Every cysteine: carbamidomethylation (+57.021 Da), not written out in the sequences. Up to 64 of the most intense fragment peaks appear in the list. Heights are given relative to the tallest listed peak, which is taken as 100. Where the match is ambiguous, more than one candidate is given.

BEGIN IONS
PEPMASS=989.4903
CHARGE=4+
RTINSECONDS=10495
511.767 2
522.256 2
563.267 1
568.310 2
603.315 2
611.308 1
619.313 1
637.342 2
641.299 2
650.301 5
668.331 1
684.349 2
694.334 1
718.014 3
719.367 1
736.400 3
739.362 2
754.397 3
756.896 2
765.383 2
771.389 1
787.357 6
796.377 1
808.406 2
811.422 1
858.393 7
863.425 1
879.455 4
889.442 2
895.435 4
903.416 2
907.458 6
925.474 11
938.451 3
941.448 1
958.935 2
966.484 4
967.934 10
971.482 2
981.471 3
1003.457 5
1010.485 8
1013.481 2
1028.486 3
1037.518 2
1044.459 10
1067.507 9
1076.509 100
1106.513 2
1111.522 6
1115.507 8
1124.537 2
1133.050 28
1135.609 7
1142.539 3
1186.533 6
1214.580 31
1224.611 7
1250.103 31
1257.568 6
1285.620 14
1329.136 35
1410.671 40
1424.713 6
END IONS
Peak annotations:
mz,ion
563.267,y(5)
603.315,internal PLYSAA
650.301,y(6)
718.014,y(21)^3
736.400,b(8)-H2O
787.357,y(7)
811.422,b(9)
858.393,y(8)
907.458,b(10)-H2O
925.474,b(10)
1044.459,y(10)
1067.507,y(21)-H2O^2
1076.509,y(21)^2
1115.507,y(11)
1124.537,y(22)-NH3^2
1133.050,y(22)^2
1135.609,b(12)
1186.533,y(12)
1214.580,y(23)^2
1250.103,y(24)^2
1257.568,y(13)
1285.620,y(25)^2
1329.136,y(26)^2
1410.671,y(27)^2
Peptide: VSAGPQTLGNPLYSAAYLPGCRPEVVAAAGEAHSSEEAK
Estimated confidence: probable
Mods: only the fixed ones | Calculated mass: 3953.9218 Da | Precursor mass error: +2.6 ppm | Matched intensity: 77% | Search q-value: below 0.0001 | Protein: Putative transmembrane protein (BN1205_053110, V4ZCD6) | Protein's organism: Toxoplasma gondii | Neutral mass: 3953.932 Da | Order not fixed by the main ion series: V1-G9, P11-L12, P19-V26, G30-E31, S35-K39

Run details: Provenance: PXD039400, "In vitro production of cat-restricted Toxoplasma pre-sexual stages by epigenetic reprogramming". Species in the dataset: Homo sapiens and Toxoplasma gondii RH. Experimental condition: strain: RH AP2XII-1 mAID / AP2XI-2 mAID; material: infected human foreskin fibroblast cells; genotype: AP2XII-1 and AP2XI-2 conditional double knockdown (auxin-inducible degron); treatment: indole-3-acetic acid (AP2 depletion); time: 48 h; medium: DMEM with 10% fetal bovine serum. The protease used was trypsin. The data come from Q Exactive HF.